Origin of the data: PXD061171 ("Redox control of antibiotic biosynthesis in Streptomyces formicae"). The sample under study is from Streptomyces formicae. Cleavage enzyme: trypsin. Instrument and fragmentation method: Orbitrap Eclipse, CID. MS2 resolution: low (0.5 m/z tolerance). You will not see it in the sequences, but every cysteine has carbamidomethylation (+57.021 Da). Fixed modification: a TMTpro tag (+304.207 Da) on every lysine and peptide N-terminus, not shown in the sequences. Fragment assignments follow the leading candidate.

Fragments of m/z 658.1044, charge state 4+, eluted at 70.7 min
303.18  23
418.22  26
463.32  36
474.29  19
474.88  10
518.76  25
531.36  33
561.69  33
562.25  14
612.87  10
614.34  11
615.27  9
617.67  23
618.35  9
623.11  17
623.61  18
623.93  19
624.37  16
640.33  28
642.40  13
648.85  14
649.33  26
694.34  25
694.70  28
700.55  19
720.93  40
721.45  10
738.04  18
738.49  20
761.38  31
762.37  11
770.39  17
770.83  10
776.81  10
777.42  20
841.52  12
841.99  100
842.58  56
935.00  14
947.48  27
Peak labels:
303.18: y2 +QR
418.22: y3 +D
531.36: y4 +L
761.38: y6 +TE
947.48: y7 +W
474.29: y7²⁺
463.32: b3²⁺ +STK
612.87: b6²⁺ +PTT
720.93: b8²⁺ +TD
777.42: b9²⁺ +L
841.99: b10²⁺ +E
935.00: b11²⁺ +W
762.37: y6 isotope
Peptide call: STKPTTTDLEWTELDQR
Reliability: 99%
Other contenders: none found
PTMs: only the fixed ones | Molecular formula: C102[13C]14H187N25[15N]4O39 | Theoretical neutral mass: 2628.3892 Da | Mass error: -0.3 ppm | Cleavages seen: 9 of 16 | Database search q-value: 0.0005 | Taxon: Streptomyces formicae | Observed mass: 2628.388 Da | Residues whose order the peaks leave open: S1-K3, P4-T6, T7-D8, T12-E13, Q16-R17